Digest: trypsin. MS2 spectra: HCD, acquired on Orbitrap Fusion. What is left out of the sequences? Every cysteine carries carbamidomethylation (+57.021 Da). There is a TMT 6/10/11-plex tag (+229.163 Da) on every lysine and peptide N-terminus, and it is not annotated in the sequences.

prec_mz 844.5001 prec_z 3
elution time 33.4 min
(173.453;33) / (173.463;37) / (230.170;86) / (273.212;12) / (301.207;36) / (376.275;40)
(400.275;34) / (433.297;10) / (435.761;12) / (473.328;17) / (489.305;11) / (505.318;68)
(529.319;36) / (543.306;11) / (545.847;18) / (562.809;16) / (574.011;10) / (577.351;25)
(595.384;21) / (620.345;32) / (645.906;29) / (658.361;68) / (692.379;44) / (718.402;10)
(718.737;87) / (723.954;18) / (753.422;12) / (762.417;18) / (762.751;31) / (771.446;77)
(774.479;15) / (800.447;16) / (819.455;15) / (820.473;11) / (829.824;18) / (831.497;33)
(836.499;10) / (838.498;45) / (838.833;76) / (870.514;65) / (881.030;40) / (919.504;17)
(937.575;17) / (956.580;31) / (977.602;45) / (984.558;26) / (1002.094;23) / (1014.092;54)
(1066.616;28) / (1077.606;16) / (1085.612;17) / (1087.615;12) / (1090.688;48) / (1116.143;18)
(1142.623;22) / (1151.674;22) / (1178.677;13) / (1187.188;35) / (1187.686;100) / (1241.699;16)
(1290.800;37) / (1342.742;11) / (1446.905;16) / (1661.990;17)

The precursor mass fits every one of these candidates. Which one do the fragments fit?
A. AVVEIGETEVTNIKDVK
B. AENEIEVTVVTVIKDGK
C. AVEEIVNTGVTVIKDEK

C, namely AVEEIVNTGVTVIKDEK.

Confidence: confident
What each peak is: 230.170 [tag ion], 273.212 [a1], 301.207 [b1], 376.275 [y1], 400.275 [b2], 489.305 [y4++], 505.318 [y2], 529.319 [b3], 545.847 [y5++], 595.384 [y6++], 620.345 [y3], 645.906 [y7++], 658.361 [b4], 723.954 [y9++], 771.446 [b5], 774.479 [y10++], 831.497 [y11++], 838.498 [p-H2O+++], 838.833 [p-NH3+++], 870.514 [b6], 881.030 [y12++], 937.575 [y13++], 956.580 [b14++], 977.602 [y4], 984.558 [b7], 1002.094 [y14++], 1014.092 [b15++], 1066.616 [y15++], 1085.612 [b8], 1090.688 [y5], 1116.143 [y16++], 1142.623 [b9], 1241.699 [b10], 1290.800 [y7], 1342.742 [b11], 1446.905 [y9], 1661.990 [y11]